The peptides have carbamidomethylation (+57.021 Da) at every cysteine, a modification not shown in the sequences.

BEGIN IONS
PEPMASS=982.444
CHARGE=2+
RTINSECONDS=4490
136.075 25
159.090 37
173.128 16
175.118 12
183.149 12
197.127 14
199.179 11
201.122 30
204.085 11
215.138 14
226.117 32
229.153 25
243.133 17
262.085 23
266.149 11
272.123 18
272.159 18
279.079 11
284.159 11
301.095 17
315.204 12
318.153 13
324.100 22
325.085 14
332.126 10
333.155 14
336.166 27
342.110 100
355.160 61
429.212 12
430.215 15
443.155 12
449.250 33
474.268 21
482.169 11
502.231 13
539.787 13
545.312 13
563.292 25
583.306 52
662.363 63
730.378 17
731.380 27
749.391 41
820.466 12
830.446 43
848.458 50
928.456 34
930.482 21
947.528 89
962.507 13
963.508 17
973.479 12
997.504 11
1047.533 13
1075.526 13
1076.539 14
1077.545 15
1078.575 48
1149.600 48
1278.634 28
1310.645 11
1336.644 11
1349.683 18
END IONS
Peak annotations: immonium Y at 136.075, internal TC at 262.085, internal AEA at 272.123, b3-18 at 318.153, y2-18 at 324.100, internal MAE at 332.126, b3 at 336.166, y2 at 342.110, y3 at 443.155, b4 at 449.250, b9^2 at 474.268, y4-18 at 482.169, b10^2 at 539.787, b5 at 563.292, b6 at 662.363, b7-18 at 731.380, b7 at 749.391, a8 at 820.466, b8-18 at 830.446, b8 at 848.458, b9 at 947.528, b10 at 1078.575, b11 at 1149.600, b12 at 1278.634, b13 at 1349.683
Shortlist:
1. PTHINVSVVMAEADGTCY (firm, 99%)
Elemental formula: C83H130N22O29S2; Explained intensity: 54%; Cleavages seen: 13 of 17; Source protein: Immunoglobulin alpha-2 heavy chain (P0DOX2)

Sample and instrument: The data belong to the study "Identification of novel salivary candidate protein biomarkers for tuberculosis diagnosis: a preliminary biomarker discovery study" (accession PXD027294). The sample analysed here came from Homo sapiens. Recorded for this sample: material: saliva. Digestion was done with trypsin. Fragmentation: HCD; instrument: Q Exactive.